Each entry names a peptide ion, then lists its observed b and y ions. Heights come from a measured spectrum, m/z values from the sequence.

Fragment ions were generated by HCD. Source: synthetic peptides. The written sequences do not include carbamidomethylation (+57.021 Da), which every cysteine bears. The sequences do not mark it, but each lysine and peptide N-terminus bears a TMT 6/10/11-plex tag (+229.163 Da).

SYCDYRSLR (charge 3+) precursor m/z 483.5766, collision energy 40
175.119;330 = y1
266.172;40 = y4++
288.203;50 = y2
317.202;210 = b1
347.703;999 = y5++
375.235;260 = y3
405.217;10 = y6++
480.266;170 = b2
485.232;20 = y7++
537.747;40 = b6++
566.764;30 = y8++
581.263;10 = b7++
640.296;70 = b3
694.399;10 = y5
755.323;330 = b4
918.386;10 = b5

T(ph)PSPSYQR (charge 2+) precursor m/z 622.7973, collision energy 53
175.119;999 = y1
303.178;120 = y2
369.182;80 = y6++
411.184;100 = b1
466.241;100 = y3
553.273;110 = y4
650.326;240 = y5
737.358;130 = y6
834.410;130 = y7

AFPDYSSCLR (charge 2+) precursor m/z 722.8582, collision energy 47
175.119;559 = y1
288.203;100 = y2
301.207;999 = b1
393.184;10 = y6++
448.276;440 = b2
535.266;60 = y4
622.298;50 = y5
660.355;519 = b4
785.361;260 = y6
823.419;40 = b5
900.388;40 = y7
910.451;30 = b6
997.441;50 = y8

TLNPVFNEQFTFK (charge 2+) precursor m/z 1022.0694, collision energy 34
331.218;490 = b1
376.276;400 = y1
444.302;470 = b2
523.344;250 = y2
558.345;999 = b3
624.392;250 = y3
655.398;100 = b4
743.401;40 = y10++
754.466;240 = b5
771.460;160 = y4
899.519;120 = y5
901.534;120 = b6
1015.577;70 = b7
1028.561;80 = y6
1142.604;130 = y7
1144.620;60 = b8
1272.679;60 = b9
1289.673;150 = y8
1388.741;20 = y9
1419.747;30 = b10
1485.794;210 = y10
1520.795;20 = b11
1599.837;50 = y11
1712.921;10 = y12

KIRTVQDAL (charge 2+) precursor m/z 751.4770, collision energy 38
203.139;10 = y2
479.334;20 = b4++
528.868;30 = b5++
587.428;40 = b1
592.898;70 = b6++
650.411;999 = b7++
685.930;90 = b8++
700.512;10 = b2
802.442;20 = y7
915.526;20 = y8
1299.815;10 = b7

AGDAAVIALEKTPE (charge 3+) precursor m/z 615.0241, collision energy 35
148.060;79 = y1
245.113;394 = y2
301.207;79 = b1
346.161;79 = y3
473.256;579 = b3
544.293;999 = b4
703.419;158 = y4
714.398;973 = b6
749.456;289 = b11++
799.980;158 = b12++
827.482;131 = b7
832.461;210 = y5
898.520;131 = b8
945.545;131 = y6
1016.583;105 = y7

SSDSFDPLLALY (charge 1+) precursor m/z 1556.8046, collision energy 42
317.202;170 = b1
404.234;90 = b2
519.261;969 = b3
606.293;360 = b4
753.362;180 = b5
868.389;999 = b6
965.441;100 = b7
1078.525;80 = b8

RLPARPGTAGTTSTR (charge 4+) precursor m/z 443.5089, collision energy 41
175.119;969 = y1
193.639;739 = b1++
232.627;30 = y4++
250.181;60 = b2++
275.187;60 = b5+++
276.167;300 = y2
298.708;20 = b3++
326.545;40 = b7+++
334.226;120 = b4++
360.228;100 = b8+++
363.199;999 = y3
383.907;60 = b9+++
386.271;220 = b1
402.914;220 = b10+++
412.277;70 = b5++
436.596;90 = b11+++
460.803;30 = b6++
464.246;989 = y4
470.279;20 = b12+++
489.314;70 = b7++
499.355;40 = b2
539.838;120 = b8++
565.294;270 = y5
575.356;110 = b9++
588.310;80 = y12++
603.867;270 = b10++
622.315;529 = y6
636.836;260 = y13++
654.391;80 = b11++
667.445;110 = b4
693.353;270 = y7
704.915;40 = b12++
794.400;40 = y8
851.422;80 = y9
948.474;230 = y10

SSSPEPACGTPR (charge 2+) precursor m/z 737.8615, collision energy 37
175.119;140 = y1
272.172;200 = y2
317.202;280 = b1
373.219;20 = y3
404.234;290 = b2
430.241;90 = y4
491.266;480 = b3
590.271;40 = y5
661.309;40 = y6
717.362;999 = b5
758.361;839 = y7
814.414;50 = b6
885.452;240 = b7
887.404;50 = y8
984.457;519 = y9
1045.482;110 = b8
1071.489;200 = y10
1102.504;100 = b9
1158.521;300 = y11
1203.551;160 = b10

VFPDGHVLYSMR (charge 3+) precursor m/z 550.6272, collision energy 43
175.119;320 = y1
306.159;50 = y2
329.239;569 = b1
393.191;120 = y3
441.737;170 = b6++
453.237;20 = y7++
476.307;749 = b2
491.271;40 = b7++
556.255;340 = y4
573.360;20 = b3
661.322;10 = y11++
669.339;779 = y5
688.387;639 = b4
745.408;999 = b5
768.407;480 = y6
882.467;20 = b6
905.466;20 = y7
962.488;30 = y8
1077.515;30 = y9

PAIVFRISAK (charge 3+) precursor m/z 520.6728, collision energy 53
327.223;100 = b1
376.276;350 = y1
398.260;999 = b2
402.269;10 = y5++
447.313;200 = y2
457.295;30 = b6++
525.337;20 = y7++
534.345;340 = y3
610.413;280 = b4
617.398;20 = y9++
647.429;120 = y4
757.481;60 = b5